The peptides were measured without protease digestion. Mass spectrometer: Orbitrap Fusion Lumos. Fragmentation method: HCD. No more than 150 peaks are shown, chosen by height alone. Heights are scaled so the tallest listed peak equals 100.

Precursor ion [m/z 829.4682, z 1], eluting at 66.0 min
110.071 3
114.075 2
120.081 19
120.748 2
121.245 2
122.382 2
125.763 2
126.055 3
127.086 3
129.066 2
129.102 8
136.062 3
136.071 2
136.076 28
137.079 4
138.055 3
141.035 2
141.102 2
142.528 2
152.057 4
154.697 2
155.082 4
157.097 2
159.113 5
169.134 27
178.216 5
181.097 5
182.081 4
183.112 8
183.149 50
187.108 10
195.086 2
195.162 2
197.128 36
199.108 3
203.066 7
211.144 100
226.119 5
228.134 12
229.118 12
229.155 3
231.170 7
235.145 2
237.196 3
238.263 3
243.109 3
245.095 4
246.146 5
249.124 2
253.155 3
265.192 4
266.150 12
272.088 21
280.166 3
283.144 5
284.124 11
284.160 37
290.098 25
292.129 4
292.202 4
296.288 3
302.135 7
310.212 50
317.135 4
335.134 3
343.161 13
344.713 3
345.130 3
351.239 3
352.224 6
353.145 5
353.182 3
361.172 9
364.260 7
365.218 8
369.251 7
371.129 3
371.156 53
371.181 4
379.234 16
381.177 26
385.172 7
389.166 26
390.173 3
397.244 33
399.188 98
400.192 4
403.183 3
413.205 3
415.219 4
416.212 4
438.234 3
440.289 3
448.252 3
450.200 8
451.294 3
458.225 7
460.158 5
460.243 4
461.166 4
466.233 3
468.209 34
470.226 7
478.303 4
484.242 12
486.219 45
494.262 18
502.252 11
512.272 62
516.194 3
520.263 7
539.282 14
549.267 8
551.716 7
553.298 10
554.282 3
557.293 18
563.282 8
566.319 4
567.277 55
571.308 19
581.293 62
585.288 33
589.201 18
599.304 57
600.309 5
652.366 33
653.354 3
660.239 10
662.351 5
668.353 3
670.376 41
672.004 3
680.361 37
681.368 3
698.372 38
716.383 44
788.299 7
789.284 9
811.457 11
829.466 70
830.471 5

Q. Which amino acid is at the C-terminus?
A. Leucine or isoleucine, i.e. L/I.

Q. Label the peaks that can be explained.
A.
211.144 → b2
399.188 → int(PVSD)
829.466 → precursor
512.272 → b5
581.293 → b6-H2O
599.304 → b6
183.149 → a2
310.212 → b3
486.219 → int(PVSDS)
716.383 → y7
670.376 → a7
698.372 → b7
284.160 → int(PVS)
680.361 → b7-H2O
397.244 → b4
585.288 → int(PVSDSV)
389.166 → int(VSDS)
290.098 → int(SDS)
272.088 → int(SDS-H2O)
571.308 → a6
494.262 → b5-H2O
379.234 → b4-H2O
266.150 → int(PVS-H2O)
284.124 → int(VSD-H2O)
502.252 → y5-H2O
811.457 → precursor-H2O
369.251 → a4
520.263 → y5
231.170 → y2
302.135 → int(VSD)
830.471 → precursor+i
600.309 → b6+i
400.192 → int(PVSD)+i
415.219 → y4-H2O
681.368 → b7-H2O+i
390.173 → int(VSDS)+i

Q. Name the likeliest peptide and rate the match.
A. LPVSDSVL
Match probability: 0.99

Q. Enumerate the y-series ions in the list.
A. y2, y5 and y7.